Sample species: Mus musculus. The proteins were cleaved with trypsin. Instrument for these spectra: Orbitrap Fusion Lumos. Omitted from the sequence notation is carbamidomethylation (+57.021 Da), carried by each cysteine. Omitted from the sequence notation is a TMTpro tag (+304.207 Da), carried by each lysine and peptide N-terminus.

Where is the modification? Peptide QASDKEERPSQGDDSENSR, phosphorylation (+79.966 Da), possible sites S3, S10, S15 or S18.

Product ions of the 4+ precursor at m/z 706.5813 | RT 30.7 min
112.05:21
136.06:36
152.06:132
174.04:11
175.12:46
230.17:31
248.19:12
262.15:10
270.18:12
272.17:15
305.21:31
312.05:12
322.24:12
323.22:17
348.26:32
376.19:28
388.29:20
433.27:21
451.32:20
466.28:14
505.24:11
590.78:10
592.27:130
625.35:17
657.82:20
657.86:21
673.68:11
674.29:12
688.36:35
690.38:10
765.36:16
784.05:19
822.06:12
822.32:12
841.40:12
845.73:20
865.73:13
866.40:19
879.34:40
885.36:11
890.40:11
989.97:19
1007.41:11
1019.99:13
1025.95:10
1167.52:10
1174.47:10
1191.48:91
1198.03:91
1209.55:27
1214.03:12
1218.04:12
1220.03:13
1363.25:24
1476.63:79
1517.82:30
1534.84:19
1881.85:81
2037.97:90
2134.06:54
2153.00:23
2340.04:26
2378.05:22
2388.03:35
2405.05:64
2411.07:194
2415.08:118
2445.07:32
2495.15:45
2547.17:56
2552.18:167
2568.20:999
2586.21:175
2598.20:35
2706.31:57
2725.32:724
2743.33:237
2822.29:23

y(11) at 1191.48, y(13) at 1476.63 and y(15) at 2037.97 will fit S3 but will not fit S10. ion(s): y(5) at 592.27, y(11) at 1191.48 and y(15) at 2037.97 | fits: S3 | does not fit: S15. Ion(s) y(5) at 592.27, y(11) at 1191.48 and y(15) at 2037.97: match for S3, no match for S18. Modification site S3, peptide QAS(+79.97)DKEERPSQGDDSENSR.

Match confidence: secure, 99%
Annotation: 175.12 is y(1), 262.15 is y(2), 305.21 is intact tag, 376.19 is y(3), 433.27 is b(1), 505.24 is y(4), 592.27 is y(5), 625.35 is b(6)-H3PO4++, 674.29 is y(12)++, 688.36 is b(4)-H3PO4, 822.32 is y(7), 879.34 is y(8), 1007.41 is y(9), 1174.47 is y(11)-NH3, 1191.48 is y(11), 1476.63 is y(13), 1534.84 is b(8)-H3PO4, 2037.97 is y(15), 2134.06 is b(14)-H3PO4, 2153.00 is y(16)